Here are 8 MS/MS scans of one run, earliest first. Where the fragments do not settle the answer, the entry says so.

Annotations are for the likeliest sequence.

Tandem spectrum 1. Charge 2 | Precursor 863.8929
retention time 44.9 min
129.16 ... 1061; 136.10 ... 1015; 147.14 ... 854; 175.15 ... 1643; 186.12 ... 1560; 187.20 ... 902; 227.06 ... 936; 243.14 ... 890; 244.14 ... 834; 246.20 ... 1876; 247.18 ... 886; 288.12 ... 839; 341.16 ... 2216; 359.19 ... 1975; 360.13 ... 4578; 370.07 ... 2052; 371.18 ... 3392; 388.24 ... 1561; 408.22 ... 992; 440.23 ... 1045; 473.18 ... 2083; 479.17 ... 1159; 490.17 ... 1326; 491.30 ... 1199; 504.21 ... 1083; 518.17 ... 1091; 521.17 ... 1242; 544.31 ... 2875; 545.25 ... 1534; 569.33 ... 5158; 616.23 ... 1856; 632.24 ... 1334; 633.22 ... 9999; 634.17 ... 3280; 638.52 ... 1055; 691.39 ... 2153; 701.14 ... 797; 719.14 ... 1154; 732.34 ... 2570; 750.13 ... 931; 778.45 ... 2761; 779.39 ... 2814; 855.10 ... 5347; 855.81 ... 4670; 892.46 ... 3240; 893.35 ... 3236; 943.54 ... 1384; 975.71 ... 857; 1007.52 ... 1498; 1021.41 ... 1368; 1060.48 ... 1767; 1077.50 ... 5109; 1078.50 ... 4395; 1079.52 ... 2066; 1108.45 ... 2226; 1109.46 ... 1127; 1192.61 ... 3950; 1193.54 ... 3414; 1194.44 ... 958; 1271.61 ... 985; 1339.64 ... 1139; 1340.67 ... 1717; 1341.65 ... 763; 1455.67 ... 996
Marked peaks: y1 175.15, y2 246.20, y3 360.13, y4 473.18, y5 544.31, y6 691.39, y7 778.45, y8 892.46, y10 1077.50, y11 1192.61, y12 1339.64, b2 186.12, b4 388.24, y10-NH3 1060.48, b4-H2O 370.07, b4-NH3 371.18, b5-NH3 518.17, b6-H2O 632.24, b6-NH3 633.22, precursor-H2O^2+ 855.10, precursor-NH3^2+ 855.81, b6-NH3 isotope 634.17, y10 isotope 1078.50, y11 isotope 1193.54
Best match: QGSDFDGQNSFAINAR
Confidence: 50%
Other candidates: QGSDFDGQNSFALNAR (confidence 50%)

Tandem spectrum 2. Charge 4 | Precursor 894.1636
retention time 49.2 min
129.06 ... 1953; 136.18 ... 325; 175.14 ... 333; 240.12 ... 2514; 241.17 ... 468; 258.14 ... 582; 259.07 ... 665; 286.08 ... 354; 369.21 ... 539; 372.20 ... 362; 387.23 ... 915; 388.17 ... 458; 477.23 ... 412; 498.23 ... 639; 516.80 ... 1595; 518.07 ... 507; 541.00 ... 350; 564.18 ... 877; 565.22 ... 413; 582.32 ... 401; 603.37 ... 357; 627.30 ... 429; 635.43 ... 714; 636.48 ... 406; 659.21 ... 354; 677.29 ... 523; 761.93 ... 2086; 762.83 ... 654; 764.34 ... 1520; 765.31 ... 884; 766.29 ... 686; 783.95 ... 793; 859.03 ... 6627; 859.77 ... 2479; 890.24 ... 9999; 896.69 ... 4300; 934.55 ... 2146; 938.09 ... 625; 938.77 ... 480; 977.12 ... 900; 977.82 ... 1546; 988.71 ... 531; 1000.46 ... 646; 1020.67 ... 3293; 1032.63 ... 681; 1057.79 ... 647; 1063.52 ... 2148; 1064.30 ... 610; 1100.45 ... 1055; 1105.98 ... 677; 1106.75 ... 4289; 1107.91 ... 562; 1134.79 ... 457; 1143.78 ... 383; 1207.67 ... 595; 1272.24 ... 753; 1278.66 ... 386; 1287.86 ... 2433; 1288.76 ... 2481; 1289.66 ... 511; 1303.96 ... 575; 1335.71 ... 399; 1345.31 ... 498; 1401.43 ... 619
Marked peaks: y1 175.14, y5 477.23, y6 564.18, y7 677.29, y8 764.34, y10 1032.63, y10^2+ 516.80, y18^2+ 988.71, y23^2+ 1287.86, y23^3+ 859.03, y24^3+ 896.69, y25^3+ 934.55, y26^3+ 977.12, y28^3+ 1063.52, b2 258.14, b3 387.23, b8 1000.46, b2-H2O 240.12, b3-H2O 369.21, b4-H2O 498.23, y6 isotope 565.22, y8 isotope 765.31
Best match: EKEEEELLPESERPEMLSEQEHMSISGSSAR
Confidence: 98%
Other candidates: none in contention
PTMs: none; Formula: C146H237N41O59S2; Mass error: +0.2 ppm; Share of listed intensity explained: 41%; Bond coverage: 13 of 30; Residues whose order the peaks leave open: E1-K2, P9-R13, P14-E21, H22-M23, G27-A30

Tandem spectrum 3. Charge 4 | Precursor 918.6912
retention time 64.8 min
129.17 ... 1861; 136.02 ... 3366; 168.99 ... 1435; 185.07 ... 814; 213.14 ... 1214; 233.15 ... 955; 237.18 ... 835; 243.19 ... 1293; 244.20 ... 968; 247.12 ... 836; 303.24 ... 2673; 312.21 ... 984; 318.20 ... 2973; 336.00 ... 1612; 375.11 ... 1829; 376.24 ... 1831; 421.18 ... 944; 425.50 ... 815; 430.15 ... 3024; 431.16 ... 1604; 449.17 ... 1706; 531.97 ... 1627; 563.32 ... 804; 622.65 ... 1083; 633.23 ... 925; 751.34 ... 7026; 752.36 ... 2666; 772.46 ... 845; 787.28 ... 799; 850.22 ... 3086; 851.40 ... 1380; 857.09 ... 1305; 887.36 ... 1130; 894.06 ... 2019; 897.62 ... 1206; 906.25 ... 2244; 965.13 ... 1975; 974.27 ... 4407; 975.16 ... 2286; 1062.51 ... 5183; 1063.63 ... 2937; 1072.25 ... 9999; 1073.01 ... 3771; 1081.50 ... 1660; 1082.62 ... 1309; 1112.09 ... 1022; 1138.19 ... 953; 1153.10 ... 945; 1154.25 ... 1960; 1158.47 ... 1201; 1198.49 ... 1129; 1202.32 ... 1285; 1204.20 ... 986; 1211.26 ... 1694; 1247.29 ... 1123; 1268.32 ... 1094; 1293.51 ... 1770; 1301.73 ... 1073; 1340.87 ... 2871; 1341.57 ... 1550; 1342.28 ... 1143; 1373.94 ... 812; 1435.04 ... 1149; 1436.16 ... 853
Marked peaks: y4 430.15, y7 751.34, y7^2+ 376.24, y8 850.22, y10 1062.51, y18^2+ 974.27, y20^2+ 1072.25, y24^2+ 1340.87, y24^3+ 894.06, y26^2+ 1435.04, b3 336.00, b4 449.17, b2-H2O 247.12, b7-NH3 787.28, a4 421.18, imm. Y 136.02, y7 isotope 752.36, y8 isotope 851.40, y10 isotope 1063.63
Best match: YTALLNQSTPYNYPVPVRDDGNMPDVPSHPADK
Confidence: 90%
Other candidates: none in contention
PTMs: none; Formula: C162H243N43O53S; Mass error: -0.1 ppm; Share of listed intensity explained: 47%; Bond coverage: 10 of 32; Residues whose order the peaks leave open: Y1-A3, L5-Q7, S8-T9, P10-Y13, P14-V15, P16-M23, P24-D25, P27-H29, P30-K33

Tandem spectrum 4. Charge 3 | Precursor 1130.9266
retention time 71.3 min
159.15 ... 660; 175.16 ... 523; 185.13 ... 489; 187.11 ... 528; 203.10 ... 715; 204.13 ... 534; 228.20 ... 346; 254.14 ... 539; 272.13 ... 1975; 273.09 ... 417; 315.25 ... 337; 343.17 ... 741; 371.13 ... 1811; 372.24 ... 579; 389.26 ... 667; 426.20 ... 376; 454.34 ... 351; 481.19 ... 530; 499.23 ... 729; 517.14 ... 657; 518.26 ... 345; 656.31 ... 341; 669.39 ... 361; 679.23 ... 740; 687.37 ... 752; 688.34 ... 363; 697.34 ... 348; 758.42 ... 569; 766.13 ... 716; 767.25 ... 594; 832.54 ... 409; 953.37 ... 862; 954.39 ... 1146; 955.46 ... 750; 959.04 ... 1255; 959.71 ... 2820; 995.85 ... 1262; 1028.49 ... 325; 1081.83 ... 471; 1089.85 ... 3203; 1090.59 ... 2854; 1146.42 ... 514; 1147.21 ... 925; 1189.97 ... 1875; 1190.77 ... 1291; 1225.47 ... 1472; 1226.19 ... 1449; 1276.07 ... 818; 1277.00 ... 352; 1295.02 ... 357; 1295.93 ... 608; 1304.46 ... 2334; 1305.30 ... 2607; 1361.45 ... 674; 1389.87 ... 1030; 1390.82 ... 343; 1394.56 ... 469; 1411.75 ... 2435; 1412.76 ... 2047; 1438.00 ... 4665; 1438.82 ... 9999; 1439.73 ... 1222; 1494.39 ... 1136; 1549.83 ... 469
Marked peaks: y6 687.37, y7 758.42, y9 954.39, y14 1411.75, y21^2+ 1089.85, y22^2+ 1146.42, y23^2+ 1189.97, y24^2+ 1225.47, y25^2+ 1276.07, y26^2+ 1304.46, y29^2+ 1438.00, b2 203.10, b4 389.26, b5 517.14, y6-H2O 669.39, b2-H2O 185.13, b3-H2O 272.13, b4-H2O 371.13, b5-H2O 499.23, b4-H2O isotope 372.24, y6 isotope 688.34, y9 isotope 955.46, y14 isotope 1412.76
Best match: TTSVQPGLGTASLPFQSGLHPATSTPVAPSQSIR
Confidence: 90%
Other candidates: none in contention
PTMs: none; Formula: C148H240N42O49; Mass error: +0.0 ppm; Share of listed intensity explained: 42%; Bond coverage: 13 of 33; Residues whose order the peaks leave open: S3-V4, P6-L8, P14-H20, P21-T25, P26-V27, P29-R34

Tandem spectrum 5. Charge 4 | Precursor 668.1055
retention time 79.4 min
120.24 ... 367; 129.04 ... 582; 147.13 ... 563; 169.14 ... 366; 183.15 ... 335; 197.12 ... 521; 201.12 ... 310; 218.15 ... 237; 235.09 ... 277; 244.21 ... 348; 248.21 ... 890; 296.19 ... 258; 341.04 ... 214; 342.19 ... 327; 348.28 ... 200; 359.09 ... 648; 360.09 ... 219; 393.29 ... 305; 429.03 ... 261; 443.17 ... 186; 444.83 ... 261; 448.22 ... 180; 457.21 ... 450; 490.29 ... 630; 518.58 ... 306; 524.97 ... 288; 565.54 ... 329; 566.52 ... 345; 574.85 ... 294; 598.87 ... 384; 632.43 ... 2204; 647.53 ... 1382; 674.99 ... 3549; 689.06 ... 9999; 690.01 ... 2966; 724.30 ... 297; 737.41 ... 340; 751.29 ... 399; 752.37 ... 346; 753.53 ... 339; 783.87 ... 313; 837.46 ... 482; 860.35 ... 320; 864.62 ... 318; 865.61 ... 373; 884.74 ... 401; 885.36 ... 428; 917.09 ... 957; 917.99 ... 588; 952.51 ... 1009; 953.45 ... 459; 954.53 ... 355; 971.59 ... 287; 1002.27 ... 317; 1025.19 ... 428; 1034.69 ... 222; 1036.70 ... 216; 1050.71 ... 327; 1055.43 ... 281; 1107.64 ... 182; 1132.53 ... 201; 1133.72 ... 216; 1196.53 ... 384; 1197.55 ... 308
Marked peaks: y1 147.13, y2 248.21, y4 490.29, y7 837.46, y8 952.51, y10 1196.53, y11^2+ 647.53, b12^2+ 632.43, b13^2+ 689.06, b14^2+ 737.41, b17^2+ 917.09, a2 201.12, y8 isotope 953.45, y10 isotope 1197.55
Best match: DLPRIEGRPGATLPPM(+15.99)DFSILETK
Confidence: 90%
Other candidates: none in contention
PTMs: oxidation on M16; Formula: C118H193N31O37S; Mass error: +1.3 ppm; Share of listed intensity explained: 47%; Bond coverage: 8 of 23; Residues whose order the peaks leave open: D1-T12, P15-M16, F18-I20, L21-E22

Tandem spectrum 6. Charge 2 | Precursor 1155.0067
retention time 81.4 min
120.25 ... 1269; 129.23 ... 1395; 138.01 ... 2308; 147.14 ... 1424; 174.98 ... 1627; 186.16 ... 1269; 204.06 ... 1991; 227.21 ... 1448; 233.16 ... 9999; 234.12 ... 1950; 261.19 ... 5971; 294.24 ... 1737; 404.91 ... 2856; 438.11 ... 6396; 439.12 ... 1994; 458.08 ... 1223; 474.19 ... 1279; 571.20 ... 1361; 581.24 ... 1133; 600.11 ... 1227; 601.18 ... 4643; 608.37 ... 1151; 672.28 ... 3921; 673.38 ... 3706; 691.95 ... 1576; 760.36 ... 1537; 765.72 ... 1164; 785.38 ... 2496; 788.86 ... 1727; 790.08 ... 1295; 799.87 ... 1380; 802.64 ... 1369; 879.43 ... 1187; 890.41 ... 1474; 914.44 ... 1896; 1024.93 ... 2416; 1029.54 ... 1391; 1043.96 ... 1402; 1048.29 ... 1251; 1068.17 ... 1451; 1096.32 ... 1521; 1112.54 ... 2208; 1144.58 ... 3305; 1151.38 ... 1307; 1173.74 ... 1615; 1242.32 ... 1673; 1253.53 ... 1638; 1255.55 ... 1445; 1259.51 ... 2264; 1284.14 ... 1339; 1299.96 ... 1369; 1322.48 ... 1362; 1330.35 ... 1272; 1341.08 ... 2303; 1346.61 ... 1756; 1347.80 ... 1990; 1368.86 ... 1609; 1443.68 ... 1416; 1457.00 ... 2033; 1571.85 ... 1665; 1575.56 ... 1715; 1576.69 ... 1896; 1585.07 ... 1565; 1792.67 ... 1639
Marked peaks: y1 147.14, y2 294.24, y4 438.11, y5 601.18, y6 672.28, y7 785.38, y8 914.44, y9 1029.54, y10 1144.58, y11 1259.51, y12 1346.61, y14 1575.56, y19^2+ 1024.93, b2 261.19, a2 233.16, y4 isotope 439.12, y14 isotope 1576.69
Best match: FILGSSEDNSDDDELAYGSFK
Confidence: 99%
Other candidates: none in contention
PTMs: none; Formula: C100H145N23O40; Mass error: -1.3 ppm; Share of listed intensity explained: 42%; Bond coverage: 13 of 20; Residues whose order the peaks leave open: F1-I2, L3-E7, D8-N9, G18-S19

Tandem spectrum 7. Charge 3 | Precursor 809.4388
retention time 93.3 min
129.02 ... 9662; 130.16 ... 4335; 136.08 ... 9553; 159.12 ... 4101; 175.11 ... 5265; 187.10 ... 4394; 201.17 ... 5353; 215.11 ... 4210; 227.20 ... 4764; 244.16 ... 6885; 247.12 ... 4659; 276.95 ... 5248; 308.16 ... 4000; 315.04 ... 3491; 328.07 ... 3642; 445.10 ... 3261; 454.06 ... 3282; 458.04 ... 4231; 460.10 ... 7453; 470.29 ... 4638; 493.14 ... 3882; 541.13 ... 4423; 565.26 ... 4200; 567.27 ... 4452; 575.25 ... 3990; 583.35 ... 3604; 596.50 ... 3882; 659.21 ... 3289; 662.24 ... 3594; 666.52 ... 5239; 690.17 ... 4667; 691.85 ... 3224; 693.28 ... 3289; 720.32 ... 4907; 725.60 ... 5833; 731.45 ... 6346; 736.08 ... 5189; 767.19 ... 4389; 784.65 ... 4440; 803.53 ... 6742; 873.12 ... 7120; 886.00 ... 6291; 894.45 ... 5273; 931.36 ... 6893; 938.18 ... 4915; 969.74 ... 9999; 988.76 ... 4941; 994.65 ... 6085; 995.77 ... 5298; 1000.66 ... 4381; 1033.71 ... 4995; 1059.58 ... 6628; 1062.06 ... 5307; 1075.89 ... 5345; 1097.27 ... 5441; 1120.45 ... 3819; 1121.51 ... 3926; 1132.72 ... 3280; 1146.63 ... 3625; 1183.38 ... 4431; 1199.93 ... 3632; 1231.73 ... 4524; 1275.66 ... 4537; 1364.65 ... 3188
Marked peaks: y1 175.11, y4 575.25, y5 690.17, y6 803.53, y7 931.36, y8 1059.58, y10 1231.73, b2 227.20, b6 583.35, b21^2+ 1033.71, imm. W 159.12
Best match: LLSVAVNPSGGTVTAQQLDTLWR
Confidence: 99%
Other candidates: none in contention
PTMs: none; Formula: C107H176N30O34; Mass error: -0.8 ppm; Share of listed intensity explained: 18%; Bond coverage: 10 of 22; Residues whose order the peaks leave open: S3-V6, N7-V13, T14-A15, T20-L21

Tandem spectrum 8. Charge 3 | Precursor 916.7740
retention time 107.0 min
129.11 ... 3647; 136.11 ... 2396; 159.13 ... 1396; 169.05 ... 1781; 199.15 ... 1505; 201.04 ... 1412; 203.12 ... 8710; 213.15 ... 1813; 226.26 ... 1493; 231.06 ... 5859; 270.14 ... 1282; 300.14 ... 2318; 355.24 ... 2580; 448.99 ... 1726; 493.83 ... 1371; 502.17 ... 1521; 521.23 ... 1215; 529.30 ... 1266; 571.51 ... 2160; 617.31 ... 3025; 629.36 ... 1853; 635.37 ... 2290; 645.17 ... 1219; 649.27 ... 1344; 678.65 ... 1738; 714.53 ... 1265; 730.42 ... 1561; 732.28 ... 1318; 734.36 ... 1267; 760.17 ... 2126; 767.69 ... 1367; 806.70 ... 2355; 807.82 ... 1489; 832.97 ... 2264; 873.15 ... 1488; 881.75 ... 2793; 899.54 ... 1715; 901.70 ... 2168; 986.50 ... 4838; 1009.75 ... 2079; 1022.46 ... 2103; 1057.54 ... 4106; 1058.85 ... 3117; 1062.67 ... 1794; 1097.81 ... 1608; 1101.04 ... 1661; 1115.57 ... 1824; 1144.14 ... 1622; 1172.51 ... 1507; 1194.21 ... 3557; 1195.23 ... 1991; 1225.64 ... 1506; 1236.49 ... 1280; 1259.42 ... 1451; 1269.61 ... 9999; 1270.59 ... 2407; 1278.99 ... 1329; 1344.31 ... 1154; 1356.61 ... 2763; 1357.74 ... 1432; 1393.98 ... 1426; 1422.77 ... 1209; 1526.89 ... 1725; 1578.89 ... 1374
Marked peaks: y9 986.50, y9^2+ 493.83, y10 1057.54, y10^2+ 529.30, y11 1172.51, y12 1269.61, y12^2+ 635.37, y13 1356.61, y18^3+ 629.36, y22^2+ 1194.21, b2 231.06, b16^2+ 881.75, y1-H2O 129.11, y20-H2O^2+ 1101.04, b2-H2O 213.15, a2 203.12, a5 502.17, y19^3+ or y13^2+ 678.65, y24^3+ or b16-H2O^2+ 873.15, imm. W 159.13, y12 isotope 1270.59, y13 isotope 1357.74
Best match: MVMPAWFDLMGLSPDAPEDEAGIKK
Confidence: 90%
Other candidates: none in contention
PTMs: none; Formula: C123H190N28O37S3; Mass error: -0.3 ppm; Share of listed intensity explained: 48%; Bond coverage: 8 of 24; Residues whose order the peaks leave open: M1-V2, P4-F7, D8-L12, P17-K25

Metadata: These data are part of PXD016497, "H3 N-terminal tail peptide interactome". Derived from Xenopus laevis. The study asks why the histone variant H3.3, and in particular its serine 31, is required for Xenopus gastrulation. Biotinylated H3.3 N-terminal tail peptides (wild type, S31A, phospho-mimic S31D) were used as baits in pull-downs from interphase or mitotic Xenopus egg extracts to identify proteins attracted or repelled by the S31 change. Recorded for this sample: material: egg extract; extract: biotinylated H3.3 N-terminal tail peptide pull-down, streptavidin beads. The digestion used trypsin. Recorded with HCD fragmentation (instrument: Orbitrap Fusion). Fragment masses are of low resolution, good to about 0.5 m/z.